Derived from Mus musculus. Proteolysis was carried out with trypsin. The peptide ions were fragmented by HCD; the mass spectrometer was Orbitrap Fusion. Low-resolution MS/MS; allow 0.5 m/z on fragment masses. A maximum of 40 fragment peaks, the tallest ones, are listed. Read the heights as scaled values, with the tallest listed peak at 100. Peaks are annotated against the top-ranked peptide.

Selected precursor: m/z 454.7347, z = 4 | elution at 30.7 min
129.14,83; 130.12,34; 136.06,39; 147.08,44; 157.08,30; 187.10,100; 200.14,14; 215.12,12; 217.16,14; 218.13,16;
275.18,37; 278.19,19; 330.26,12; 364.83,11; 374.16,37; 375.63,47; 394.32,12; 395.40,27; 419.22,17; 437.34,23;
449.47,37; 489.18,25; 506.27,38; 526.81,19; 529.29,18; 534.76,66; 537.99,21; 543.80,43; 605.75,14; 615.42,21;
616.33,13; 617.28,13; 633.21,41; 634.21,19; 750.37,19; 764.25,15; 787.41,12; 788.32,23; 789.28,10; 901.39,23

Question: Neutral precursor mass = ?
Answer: 1814.910 Da, the result of (m/z minus 1.00728) times 4.

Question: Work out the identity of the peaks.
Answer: 129.14 = y1-H2O | 147.08 = y1 | 187.10 = a2 | 200.14 = y2-H2O | 215.12 = b2 | 218.13 = y2 | 275.18 = y3 | 374.16 = y4 | 394.32 = y8 2+ | 395.40 = y11 3+ | 489.18 = y5 | 506.27 = b8-H2O 2+ | 526.81 = y10 2+ | 534.76 = y14 3+ or b9-H2O 2+ | 543.80 = b9 2+ | 617.28 = y6 | 633.21 = b5 | 634.21 = b5 isotope | 764.25 = b6 | 787.41 = y8 | 901.39 = b7

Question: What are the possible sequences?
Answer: DVFRDMHQGLKDVGAK (0.99)